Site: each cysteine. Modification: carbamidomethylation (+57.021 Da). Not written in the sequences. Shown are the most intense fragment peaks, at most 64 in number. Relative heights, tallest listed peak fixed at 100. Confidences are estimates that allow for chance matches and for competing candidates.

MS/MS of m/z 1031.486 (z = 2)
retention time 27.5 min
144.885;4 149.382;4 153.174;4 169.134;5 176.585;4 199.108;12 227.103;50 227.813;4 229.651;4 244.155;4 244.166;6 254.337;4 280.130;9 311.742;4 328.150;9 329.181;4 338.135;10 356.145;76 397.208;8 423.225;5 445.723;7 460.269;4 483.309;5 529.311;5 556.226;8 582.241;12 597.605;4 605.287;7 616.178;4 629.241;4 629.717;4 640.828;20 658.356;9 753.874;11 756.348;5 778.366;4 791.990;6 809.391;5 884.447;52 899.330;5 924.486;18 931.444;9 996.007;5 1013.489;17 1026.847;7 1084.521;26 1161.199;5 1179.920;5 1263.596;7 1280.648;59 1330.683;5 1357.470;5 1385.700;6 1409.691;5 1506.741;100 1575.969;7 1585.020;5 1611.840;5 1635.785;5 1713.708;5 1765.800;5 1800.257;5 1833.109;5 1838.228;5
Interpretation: EAPEEPEPVAEPEEERPK (99%)
Elemental formula: C88H136N22O35 | Protein: Troponin T, slow skeletal muscle (TNNT1, P13805) | Protein positions: 24-41
Fragment matches:
199.108 PE-CO internal
227.103 PE internal
244.166 y2
280.130 b3-H2O
338.135 PEE-H2O internal
356.145 PEE internal
397.208 EPVA internal
423.225 PEPV internal
529.311 y4
556.226 b5
582.241 PEEPE internal
640.828 y11++
658.356 y5
753.874 y13++
809.391 y14-H2O++
884.447 y7
931.444 y16++
1013.489 y8
1084.521 y9
1280.648 y11
1409.691 y12
1506.741 y13
1635.785 y14

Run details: The sample under study is from Homo sapiens. Conditions of this sample: clinical group: histologically normal; time: adult; material: esophagus; extract: basic reversed-phase peptide fractionation; method: basic reversed-phase fractionation, LTQ Orbitrap Elite; fraction: 21. The fragments were produced by HCD.